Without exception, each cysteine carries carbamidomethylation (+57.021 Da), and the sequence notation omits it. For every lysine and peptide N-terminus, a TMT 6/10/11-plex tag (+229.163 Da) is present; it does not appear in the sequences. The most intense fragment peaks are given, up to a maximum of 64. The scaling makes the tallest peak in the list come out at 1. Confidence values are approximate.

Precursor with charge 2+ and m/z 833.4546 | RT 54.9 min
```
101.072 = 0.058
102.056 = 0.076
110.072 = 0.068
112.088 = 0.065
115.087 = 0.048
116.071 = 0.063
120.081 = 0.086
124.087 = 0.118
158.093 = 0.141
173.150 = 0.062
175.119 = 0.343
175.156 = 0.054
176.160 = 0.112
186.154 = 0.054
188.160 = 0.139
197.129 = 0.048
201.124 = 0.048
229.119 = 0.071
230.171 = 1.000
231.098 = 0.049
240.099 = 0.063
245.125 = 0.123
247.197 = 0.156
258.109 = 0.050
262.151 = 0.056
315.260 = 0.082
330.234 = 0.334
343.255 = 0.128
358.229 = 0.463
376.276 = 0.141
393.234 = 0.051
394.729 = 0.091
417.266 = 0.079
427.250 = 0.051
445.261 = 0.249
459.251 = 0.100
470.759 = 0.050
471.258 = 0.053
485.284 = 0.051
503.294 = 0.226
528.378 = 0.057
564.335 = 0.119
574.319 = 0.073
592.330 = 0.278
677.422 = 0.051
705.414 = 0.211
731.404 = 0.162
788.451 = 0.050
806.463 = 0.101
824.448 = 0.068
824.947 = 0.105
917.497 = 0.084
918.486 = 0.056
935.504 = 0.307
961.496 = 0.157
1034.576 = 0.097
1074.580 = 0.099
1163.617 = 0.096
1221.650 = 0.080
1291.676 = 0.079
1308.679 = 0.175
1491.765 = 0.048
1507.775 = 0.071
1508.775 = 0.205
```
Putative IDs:
  QSFLTEVEQLSR (confidence 0.99)
Modified residues: only the fixed ones | Mass error: +0.6 ppm | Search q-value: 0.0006 | From protein: Interleukin-1 receptor-associated kinase 1 (Irak1, Q62406) | Location: 254-265 | Species: Mus musculus | Neutral mass: 1664.895 Da
Peak labels: Imm-Q = 101.072, Imm-E = 102.056, Imm-R-NH3 = 112.088, Imm-F = 120.081, y1-NH3 = 158.093, y1 = 175.119, int LS = 201.124, int EV = 229.119, cleaved tag = 230.171, int TE = 231.098, int EQ-H2O = 240.099, y2-NH3 = 245.125, int EQ = 258.109, y2 = 262.151, a1 = 330.234, b1 = 358.229, a2 = 417.266, b2-H2O = 427.250, b2 = 445.261, y4-H2O = 485.284, y4 = 503.294, a3 = 564.335, b3-H2O = 574.319, b3 = 592.330, a4 = 677.422, b4 = 705.414, y6 = 731.404, b5-H2O = 788.451, b5 = 806.463, parent-H2O^2 = 824.448, parent-NH3^2 = 824.947, b6-H2O = 917.497, b6-NH3 = 918.486, b6 = 935.504, y8 = 961.496, b7 = 1034.576, y9 = 1074.580, b8 = 1163.617, y10 = 1221.650, b9 = 1291.676, y11 = 1308.679

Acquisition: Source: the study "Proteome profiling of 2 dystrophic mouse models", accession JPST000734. The sample analysed here came from Mus musculus. Sample details: strain: C57BL/6 background; material: tibialis anterior muscle; health: mixed: healthy and Duchenne muscular dystrophy models; time: 16 weeks of age; multiplexed genotypes: wild type, mdx, mdx52 (3 mice each); fraction: IEF fraction 52. The proteins had been digested by trypsin. The peptide ions were fragmented by HCD; the mass spectrometer was Q Exactive.